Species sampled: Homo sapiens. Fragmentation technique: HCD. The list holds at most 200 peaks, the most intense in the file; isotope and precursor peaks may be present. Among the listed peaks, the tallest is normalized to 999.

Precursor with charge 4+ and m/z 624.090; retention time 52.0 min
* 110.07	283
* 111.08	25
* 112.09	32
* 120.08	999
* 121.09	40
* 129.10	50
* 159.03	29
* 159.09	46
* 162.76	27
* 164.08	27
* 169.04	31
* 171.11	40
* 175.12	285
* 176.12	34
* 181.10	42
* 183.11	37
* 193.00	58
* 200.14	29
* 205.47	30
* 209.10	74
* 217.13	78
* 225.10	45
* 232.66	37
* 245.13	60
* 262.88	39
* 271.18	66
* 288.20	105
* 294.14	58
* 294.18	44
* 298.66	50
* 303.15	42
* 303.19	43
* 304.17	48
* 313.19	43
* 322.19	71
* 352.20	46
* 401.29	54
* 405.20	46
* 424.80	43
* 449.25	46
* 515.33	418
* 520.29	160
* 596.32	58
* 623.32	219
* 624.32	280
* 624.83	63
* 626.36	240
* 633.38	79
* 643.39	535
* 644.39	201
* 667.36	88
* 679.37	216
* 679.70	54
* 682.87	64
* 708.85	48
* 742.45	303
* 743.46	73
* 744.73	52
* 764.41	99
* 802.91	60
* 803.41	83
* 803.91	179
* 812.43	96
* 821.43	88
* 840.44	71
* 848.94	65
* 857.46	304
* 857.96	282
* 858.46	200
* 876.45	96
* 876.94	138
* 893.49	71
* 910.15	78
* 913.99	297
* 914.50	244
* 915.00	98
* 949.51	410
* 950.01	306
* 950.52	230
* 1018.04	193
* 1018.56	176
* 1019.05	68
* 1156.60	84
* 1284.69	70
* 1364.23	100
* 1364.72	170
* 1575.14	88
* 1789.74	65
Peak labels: H immonium (110.07), H immonium isotope (111.08), R-NH3 immonium (112.09), F immonium (120.08), F immonium isotope (121.09), W immonium (159.09), y1 (175.12), y1 isotope (176.12), internal HA (209.10), a2 (217.13), b2 (245.13), y2-NH3 (271.18), y2 (288.20), b5^2+ (298.66), internal IHA (322.19), y3 (401.29), internal PTIH (449.25), y4 (515.33), internal PTIHA (520.29), b5 (596.32), y5-NH3 (626.36), y5 (643.39), y5 isotope (644.39), b6 (667.36), y6 (742.45), y13^2+ (764.41), b14-H2O^2+ (803.41), b14-NH3^2+ (803.91), y14-NH3^2+ (848.94), y14^2+ (857.46), b15^2+ (876.45), y15^2+ (913.99), y15^2+ isotope (914.50), y15^2+ 2nd isotope (915.00), y16^2+ (949.51), y16^2+ isotope (950.01), y16^2+ 2nd isotope (950.52), y17^2+ (1018.04), y11 (1284.69)
Putative IDs:
1. FPTIHAIWSRPESTQVQNILR, 0.99
Mods: none
Theoretical neutral mass: 2492.3288 Da
Explained intensity: 64%
Bond coverage: 13 of 20
Taxon: Homo sapiens